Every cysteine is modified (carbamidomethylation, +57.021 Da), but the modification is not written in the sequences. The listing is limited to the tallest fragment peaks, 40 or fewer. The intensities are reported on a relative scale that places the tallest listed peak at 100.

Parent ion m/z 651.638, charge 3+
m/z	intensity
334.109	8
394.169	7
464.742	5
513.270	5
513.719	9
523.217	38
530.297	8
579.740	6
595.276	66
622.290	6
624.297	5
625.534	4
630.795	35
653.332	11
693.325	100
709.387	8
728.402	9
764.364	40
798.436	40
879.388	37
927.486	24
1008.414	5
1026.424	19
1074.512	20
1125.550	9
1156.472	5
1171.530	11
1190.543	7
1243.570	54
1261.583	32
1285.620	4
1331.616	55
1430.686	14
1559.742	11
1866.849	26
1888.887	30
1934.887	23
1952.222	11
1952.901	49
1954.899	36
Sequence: VPQSTK(hib)AEM(ox)DAAVESCK (55%)
Neutral mass: 1951.892 Da
Fragment annotation:
334.11 → M(ox)DA internal
394.17 → y3
513.27 → b5
513.72 → y9++
523.22 → y4
595.28 → b10++
622.29 → y5
630.80 → b11++
693.33 → y6
709.39 → b6-H2O
764.36 → y7
798.44 → b7
879.39 → y8
927.49 → b8
1008.41 → y9-H2O
1026.42 → y9
1074.51 → b9
1125.55 → b10-CH4SO
1171.53 → b10-H2O
1243.57 → b11-NH3
1331.62 → b12
1430.69 → b13
1559.74 → b14
1952.90 → p

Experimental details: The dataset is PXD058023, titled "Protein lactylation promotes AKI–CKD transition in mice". Sample organism: Mus musculus. Conditions of this sample: material: kidney. The sample was digested using trypsin. Mass spectrometer: timsTOF Pro. Peaks come from MaxQuant's processed lists, in which most multiply charged fragments are given as 1+.